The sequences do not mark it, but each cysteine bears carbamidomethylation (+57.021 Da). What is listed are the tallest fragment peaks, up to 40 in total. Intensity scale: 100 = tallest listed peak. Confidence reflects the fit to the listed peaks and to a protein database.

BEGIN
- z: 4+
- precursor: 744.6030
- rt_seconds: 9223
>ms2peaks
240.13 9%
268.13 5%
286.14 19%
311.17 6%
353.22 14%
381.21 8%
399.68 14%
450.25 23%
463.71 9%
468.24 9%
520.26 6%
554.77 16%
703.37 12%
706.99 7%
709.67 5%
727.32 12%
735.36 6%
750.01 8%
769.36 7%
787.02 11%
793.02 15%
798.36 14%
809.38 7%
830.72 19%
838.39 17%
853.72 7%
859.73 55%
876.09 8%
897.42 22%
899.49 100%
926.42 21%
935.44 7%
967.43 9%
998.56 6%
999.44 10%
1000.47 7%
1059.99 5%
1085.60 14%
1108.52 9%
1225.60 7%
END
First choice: EGVISLEEGKSM(+15.99)ETELEVTEGM(+15.99)RFDK
How sure: 90%
Mods: oxidation on M12 and oxidation on M22
Molecular formula: C124H203N31O49S2
Intensity explained: 33%
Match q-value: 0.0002
Observed mass: 2974.383 Da
Order not shown by the fragments: E1-V3, G9-K10, S11-E20, G21-K26
Ion assignments: b3-H2O = 268.13 | b3 = 286.14 | b4-H2O = 381.21 | b5-H2O = 468.24 | y18^3+ = 706.99 | y19^3+ = 750.01 | y6 = 769.36 | y20^3+ = 793.02 | y21^3+ = 830.72 | y22^3+ = 859.73 | y23^3+ = 897.42 | y16^2+ = 967.43 | y18^2+ = 1059.99

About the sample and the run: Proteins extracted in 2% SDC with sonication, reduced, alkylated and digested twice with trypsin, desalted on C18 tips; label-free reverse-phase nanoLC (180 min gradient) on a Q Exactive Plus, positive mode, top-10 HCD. The sample: organism: Synechococcus; treatment: uninfected. Cleavage enzyme: trypsin. Fragmentation mode: HCD.